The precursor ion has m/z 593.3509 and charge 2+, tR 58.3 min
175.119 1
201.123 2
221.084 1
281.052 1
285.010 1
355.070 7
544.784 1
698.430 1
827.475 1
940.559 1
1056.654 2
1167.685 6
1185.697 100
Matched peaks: y1 +R = 175.119 | y9 = 1056.654 | y6-NH3 = 698.430 | y7-NH3 = 827.475 | y8-NH3 = 940.559 | a2 = 201.123 | precursor = 1185.697
Interpretation: EVLEAIRVTR
Probability correct: 60%
Close rivals: none in contention
Measured neutral mass: 1184.687 Da

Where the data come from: Sample: Homo sapiens. Peptides analyzed as is, no protease digest. Spectra were acquired on Orbitrap Ascend.